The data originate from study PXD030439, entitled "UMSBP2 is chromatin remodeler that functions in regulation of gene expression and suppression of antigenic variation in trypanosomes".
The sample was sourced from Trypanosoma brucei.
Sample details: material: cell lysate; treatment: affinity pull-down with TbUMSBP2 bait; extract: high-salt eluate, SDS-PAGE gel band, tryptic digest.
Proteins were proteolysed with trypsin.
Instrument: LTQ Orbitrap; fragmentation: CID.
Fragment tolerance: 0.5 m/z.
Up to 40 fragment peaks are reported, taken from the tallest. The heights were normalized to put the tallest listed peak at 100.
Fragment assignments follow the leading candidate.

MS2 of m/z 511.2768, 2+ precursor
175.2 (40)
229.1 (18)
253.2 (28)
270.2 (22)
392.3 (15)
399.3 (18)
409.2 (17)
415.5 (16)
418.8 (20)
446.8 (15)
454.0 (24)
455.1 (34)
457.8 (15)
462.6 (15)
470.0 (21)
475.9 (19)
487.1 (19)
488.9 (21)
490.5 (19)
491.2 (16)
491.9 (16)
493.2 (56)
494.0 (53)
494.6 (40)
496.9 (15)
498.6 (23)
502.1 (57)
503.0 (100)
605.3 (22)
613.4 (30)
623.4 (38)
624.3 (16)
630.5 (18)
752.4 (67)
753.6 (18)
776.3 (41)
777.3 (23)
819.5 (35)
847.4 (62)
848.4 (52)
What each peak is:
175.2  y1 +R
409.2  y3 +YA
623.4  y5 +DV
752.4  y6 +E
455.1  y7²⁺ +R
270.2  b2 +LR
399.3  b3 +E
613.4  b5 +DV
776.3  b6 +Y
847.4  b7 +A
229.1  y2-NH3
392.3  y3-NH3
253.2  b2-NH3
502.1  parent-H2O²⁺
624.3  y5 13C
753.6  y6 13C
777.3  b6 13C
First choice: LREDVYAR
Certainty: 0.99
Alternatives: none close
Modifications: none
Calculated mass: 1020.5352 Da
Error: +3.7 ppm
Bond coverage: 6 of 7